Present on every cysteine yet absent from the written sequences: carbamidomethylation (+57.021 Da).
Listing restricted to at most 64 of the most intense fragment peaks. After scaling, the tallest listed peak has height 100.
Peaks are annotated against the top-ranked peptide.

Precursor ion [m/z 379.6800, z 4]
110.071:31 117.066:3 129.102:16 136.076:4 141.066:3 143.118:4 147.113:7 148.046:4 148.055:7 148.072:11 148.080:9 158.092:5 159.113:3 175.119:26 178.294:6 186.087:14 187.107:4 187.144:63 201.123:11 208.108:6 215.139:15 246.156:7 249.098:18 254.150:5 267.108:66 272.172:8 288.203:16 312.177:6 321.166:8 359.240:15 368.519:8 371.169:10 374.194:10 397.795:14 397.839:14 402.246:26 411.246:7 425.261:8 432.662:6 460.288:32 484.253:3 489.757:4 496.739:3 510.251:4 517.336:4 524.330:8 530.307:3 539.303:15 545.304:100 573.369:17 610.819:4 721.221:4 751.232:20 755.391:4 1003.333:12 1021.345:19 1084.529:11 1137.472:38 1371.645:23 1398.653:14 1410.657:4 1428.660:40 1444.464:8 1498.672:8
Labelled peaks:
  175.119 y1+
  288.203 y2+
  402.246 y3+
  539.303 y4+
  510.251 y8++
  1371.645 y12+
  1428.660 y13+
  751.232 b8+
  432.662 b9++
  158.092 y1-NH3+
  1410.657 y13-H2O+
  117.066 a2+
  186.087 int GGA
  110.071 imm H
Call: SGGASHSELIHNLR + a calcium ion in place of two protons (+37.947 Da) (site open) (probable)
Source protein: Protein-L-isoaspartate(D-aspartate) O-methyltransferase (PCMT1, P22061)
Species: Homo sapiens
Measured neutral mass: 1514.691 Da

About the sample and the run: The biological source of the sample is Homo sapiens. Experimental condition: strain: Jurkat T cells with Raji B cells; material: cell lysate; extract: Strep-Tactin affinity purification of PD-1 complexes. Protease used: trypsin. Instrument used: Orbitrap Fusion Lumos. The peak lists were processed by MaxQuant, which moves fragments of known charge to their 1+ m/z.